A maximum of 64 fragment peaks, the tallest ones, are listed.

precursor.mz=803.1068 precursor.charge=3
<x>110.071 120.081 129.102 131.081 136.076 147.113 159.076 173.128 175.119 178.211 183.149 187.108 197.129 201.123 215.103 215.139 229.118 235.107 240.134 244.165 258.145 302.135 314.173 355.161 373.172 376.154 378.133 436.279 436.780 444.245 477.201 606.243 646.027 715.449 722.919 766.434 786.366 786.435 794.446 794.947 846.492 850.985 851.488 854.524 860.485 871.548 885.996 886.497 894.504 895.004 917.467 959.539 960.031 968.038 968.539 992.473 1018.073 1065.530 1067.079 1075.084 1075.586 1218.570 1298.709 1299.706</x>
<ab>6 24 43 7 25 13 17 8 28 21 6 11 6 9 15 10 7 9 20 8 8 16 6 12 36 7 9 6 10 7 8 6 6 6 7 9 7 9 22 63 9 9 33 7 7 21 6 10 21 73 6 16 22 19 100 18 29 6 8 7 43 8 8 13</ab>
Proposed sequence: ASVDVFSIGSKSELDSILN(deam)LRR
Confidence in the match: very likely
Not ruled out: ASVDVFSIGSKSELDSILNLRR at M+1 - long shot
A deamidated peptide is hard to tell from a heavier isotope of the unmodified one.
Mods: deamidation on N19; Chemical formula: C104H175N29O36; Error: +9.6 ppm; Bond coverage: 11 of 21; Observed mass: 2406.299 Da; Residues the ladder does not order: A1-S2, K11-D15, S16-R21
Ion assignments under the best match:
y17++ 968.539
y16++ 895.004
y14++ 794.947
y19++ 1075.586
b4 373.172
y15++ 851.488
y18++ 1018.073
y1 175.119
Imm-F 120.081
y17-NH3++ 960.031
b3-H2O 240.134
b2 159.076
y17-H2O++ 959.539
SVD internal 302.135
VD internal 215.103
y11-NH3 1299.706
b4-H2O 355.161
SV internal 187.108
y16-NH3++ 886.497
y7++ 436.780
y13++ 766.434
SI internal 201.123
FS internal 235.107
y14-NH3++ 786.435
y19-NH3++ 1067.079
y11-H2O 1298.709
SI-CO internal 173.128
b3 258.145
LD internal 229.118
y7-H2O 854.524
a2 131.081
y12++ 722.919
VDV internal 314.173
y16-H2O++ 885.996

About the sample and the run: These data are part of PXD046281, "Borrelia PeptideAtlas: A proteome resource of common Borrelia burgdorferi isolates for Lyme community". Taxonomy: Borreliella burgdorferi.